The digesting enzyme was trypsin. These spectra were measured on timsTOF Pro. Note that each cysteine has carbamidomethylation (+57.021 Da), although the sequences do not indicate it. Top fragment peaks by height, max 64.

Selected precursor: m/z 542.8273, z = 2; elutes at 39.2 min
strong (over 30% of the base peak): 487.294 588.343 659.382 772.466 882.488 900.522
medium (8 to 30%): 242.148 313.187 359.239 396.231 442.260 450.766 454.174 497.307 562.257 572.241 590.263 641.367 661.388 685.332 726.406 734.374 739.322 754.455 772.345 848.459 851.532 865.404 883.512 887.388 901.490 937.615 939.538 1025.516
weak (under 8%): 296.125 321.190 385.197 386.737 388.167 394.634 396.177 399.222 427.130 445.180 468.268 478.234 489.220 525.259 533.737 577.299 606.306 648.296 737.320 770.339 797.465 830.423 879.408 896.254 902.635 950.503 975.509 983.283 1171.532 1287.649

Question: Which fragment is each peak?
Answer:
359.239 → y3 +AIR
487.294 → y4 +Q
588.343 → y5 +T
659.382 → y6 +A
772.466 → y7 +L
386.737 → y7++
900.522 → y8 +Q
450.766 → y8++
313.187 → b3 +AIQ
497.307 → b5 +LA
726.406 → b7 +TQ
641.367 → y6-H2O
321.190 → y6-H2O++
754.455 → y7-H2O
242.148 → int. IQ

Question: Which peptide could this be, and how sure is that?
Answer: AIQLATQAIR
Reliability: 99%

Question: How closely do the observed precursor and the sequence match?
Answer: m/z (calc) = 542.8273; error = 0.0 ppm.

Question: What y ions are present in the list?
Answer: y3, y4, y5, y6, y7 and y8.

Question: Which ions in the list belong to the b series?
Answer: b3, b5 and b7.